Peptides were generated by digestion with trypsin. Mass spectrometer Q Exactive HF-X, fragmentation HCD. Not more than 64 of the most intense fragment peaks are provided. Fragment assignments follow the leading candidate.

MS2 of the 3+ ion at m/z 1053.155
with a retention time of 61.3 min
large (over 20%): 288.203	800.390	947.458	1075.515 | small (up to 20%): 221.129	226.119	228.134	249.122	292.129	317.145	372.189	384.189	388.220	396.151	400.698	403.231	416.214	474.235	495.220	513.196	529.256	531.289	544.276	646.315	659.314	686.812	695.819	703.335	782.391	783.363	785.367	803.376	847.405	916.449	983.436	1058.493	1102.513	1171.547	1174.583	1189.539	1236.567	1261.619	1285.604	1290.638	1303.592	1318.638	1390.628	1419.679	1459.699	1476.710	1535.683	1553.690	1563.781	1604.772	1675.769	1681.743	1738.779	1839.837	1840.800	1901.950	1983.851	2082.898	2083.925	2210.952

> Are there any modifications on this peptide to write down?
None.

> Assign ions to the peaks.
288.203 [y(2)+] | 403.231 [y(3)+] | 531.289 [y(4)+] | 646.315 [y(5)+] | 703.335 [y(6)+] | 800.390 [y(7)+] | 400.698 [y(7)++] | 947.458 [y(8)+] | 474.235 [y(8)++] | 1075.515 [y(9)+] | 1174.583 [y(10)+] | 1261.619 [y(11)+] | 1318.638 [y(12)+] | 1419.679 [y(13)+] | 1476.710 [y(14)+] | 1604.772 [y(15)+] | 249.122 [b(2)+] | 803.376 [b(8)+] | 916.449 [b(9)+] | 1102.513 [b(11)+] | 1189.539 [b(12)+] | 1303.592 [b(13)+] | 1390.628 [b(14)+] | 695.819 [b(14)++] | 1553.690 [b(15)+] | 1681.743 [b(16)+] | 1738.779 [b(17)+] | 1839.837 [b(18)+] | 1983.851 [b(20)+] | 782.391 [y(7)-H2O+] | 783.363 [y(7)-NH3+] | 1058.493 [y(9)-NH3+] | 529.256 [y(9)-H2O++] | 1459.699 [y(14)-NH3+] | 785.367 [b(8)-H2O+] | 1171.547 [b(12)-H2O+] | 686.812 [b(14)-H2O++] | 1535.683 [b(15)-H2O+] | 983.436 [b(20)-H2O++] | 221.129 [a(2)+] | 228.134 [VQ internal] | 292.129 [YQ internal] | 372.189 [GSVQ internal] | 513.196 [PGDQD internal]

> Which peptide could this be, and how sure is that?
1) TFSGSVSHLGESNSYQGTGSVQFPGDQDLR - confident
Probably co-isolated: TGSAVQPGSGFSGTTDFIHLK (2+, m/z 1054.03): 317.145 [b(4)+] | 416.214 [b(5)+] | 544.276 [b(6)+] | 1563.781 [y(15)+]